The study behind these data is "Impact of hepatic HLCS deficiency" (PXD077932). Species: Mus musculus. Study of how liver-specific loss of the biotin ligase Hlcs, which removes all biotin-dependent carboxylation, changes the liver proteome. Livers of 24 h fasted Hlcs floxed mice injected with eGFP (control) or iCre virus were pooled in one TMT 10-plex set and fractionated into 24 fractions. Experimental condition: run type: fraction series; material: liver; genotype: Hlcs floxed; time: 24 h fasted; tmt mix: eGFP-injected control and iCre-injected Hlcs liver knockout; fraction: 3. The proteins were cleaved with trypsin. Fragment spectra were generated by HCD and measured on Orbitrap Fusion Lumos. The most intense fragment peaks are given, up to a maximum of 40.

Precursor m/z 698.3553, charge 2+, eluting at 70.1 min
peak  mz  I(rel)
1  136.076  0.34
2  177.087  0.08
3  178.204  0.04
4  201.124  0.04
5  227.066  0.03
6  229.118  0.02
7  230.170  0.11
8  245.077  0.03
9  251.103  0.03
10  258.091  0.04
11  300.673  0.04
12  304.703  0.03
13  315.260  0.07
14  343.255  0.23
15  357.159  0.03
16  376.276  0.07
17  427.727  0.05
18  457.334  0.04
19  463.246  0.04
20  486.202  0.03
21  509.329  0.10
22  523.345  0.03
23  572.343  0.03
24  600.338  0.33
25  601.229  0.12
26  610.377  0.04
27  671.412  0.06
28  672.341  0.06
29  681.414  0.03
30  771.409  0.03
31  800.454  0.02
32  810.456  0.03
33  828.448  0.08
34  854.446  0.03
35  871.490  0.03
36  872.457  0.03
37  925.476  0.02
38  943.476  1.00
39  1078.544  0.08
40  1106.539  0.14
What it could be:
- [+229.1629]-LPC[+57.0215]VEDYLSA, very high
Elemental formula: C59[13C]4H99N12[15N]O20S
Calculated monoisotopic mass: 1394.6955 Da
Explained intensity: 77%
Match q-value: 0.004
Protein match: Albumin (Alb, P07724)
Species: Mus musculus
Precursor neutral mass: 1394.696 Da
Peptide ends: one end was not made by the enzyme
Stretches of unproven order: P2-C3, V4-E5, S9-A10
Peak assignments: imm(Y) at 136.076, y2 at 177.087, LS internal at 201.124, ED-H2O internal at 227.066, VE internal at 229.118, whole tag at 230.170, ED internal at 245.077, PC[+57.0215] internal at 258.091, a1 at 315.260, b1 at 343.255, PC[+57.0215]V internal at 357.159, PC[+57.0215]VE internal at 486.202, a3 at 572.343, b3 at 600.338, PC[+57.0215]VED internal at 601.229, a5 at 800.454, b5 at 828.448, b6 at 943.476, a7 at 1078.544, b7 at 1106.539